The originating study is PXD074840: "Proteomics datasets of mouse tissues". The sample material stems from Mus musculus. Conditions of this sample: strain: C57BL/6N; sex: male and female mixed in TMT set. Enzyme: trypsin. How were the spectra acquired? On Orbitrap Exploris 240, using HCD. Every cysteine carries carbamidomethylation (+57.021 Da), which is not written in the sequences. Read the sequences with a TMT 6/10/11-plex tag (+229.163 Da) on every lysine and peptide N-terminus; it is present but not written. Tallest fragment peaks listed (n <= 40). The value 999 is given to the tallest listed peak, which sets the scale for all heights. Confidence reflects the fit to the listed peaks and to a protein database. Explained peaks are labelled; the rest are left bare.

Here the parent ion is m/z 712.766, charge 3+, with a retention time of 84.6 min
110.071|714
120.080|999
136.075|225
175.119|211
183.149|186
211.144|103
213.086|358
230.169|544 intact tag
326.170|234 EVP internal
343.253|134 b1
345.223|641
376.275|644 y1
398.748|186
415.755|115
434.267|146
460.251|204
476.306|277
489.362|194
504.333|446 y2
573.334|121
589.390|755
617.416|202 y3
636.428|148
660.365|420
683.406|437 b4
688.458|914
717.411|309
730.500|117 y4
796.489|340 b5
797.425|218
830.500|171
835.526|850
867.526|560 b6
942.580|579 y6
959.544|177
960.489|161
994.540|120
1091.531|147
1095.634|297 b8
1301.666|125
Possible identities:
1. LGPWLAVEVPDLIQK (confidence 99%)
Elemental formula: C96[13C]8H168N20[15N]2O25 | Calculated monoisotopic mass: 2135.2760 Da | Share of listed intensity explained: 33% | Bonds covered: 10 of 14 | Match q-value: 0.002 | From protein: Ubiquitin-fold modifier-conjugating enzyme 1 (Ufc1, Q9CR09) | Taxon: Mus musculus | Cleavage: one end was not made by the enzyme | Stretches of unproven order: G2-W4, V7-E8, P10-D11